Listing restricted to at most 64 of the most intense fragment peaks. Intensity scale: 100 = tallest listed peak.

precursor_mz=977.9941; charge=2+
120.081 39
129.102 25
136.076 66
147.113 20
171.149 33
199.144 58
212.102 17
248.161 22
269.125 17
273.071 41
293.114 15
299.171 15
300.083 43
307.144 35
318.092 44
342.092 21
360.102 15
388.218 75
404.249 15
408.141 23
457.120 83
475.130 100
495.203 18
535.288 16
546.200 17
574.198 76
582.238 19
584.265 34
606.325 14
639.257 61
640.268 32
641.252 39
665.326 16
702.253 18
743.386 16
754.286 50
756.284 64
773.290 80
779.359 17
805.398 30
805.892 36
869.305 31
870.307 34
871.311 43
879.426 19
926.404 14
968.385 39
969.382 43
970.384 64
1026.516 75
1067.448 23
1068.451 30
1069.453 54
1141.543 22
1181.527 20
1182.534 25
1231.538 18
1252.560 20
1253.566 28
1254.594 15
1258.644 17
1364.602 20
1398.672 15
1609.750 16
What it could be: {"VVFPNGSIDPWHAMGVTK": 0.99}
Modified residues: none
Chemical formula: C90H135N23O24S
Precursor error: -1.8 ppm
Share of listed intensity explained: 19%
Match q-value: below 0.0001
Protein: Serine protease K12H4.7 (DPMN_169531, A0A9D4ICC0)
Location: 400-417
Measured neutral mass: 1953.974 Da
Assignments: 147.113: y1, 248.161: y2, 404.249: y4, 535.288: y5, 606.325: y6, 743.386: y7, 1141.543: y10, 1398.672: y13, 1609.750: y15, 805.398: y15++, 199.144: b2, 1026.516: b10, 129.102: y1-H2O, 171.149: a2, 120.081: imm. F

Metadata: The sample is from Dreissena rostriformis bugensis. Experimental condition: material: digestive gland. Proteins were digested with trypsin. Instrument: Q Exactive HF-X.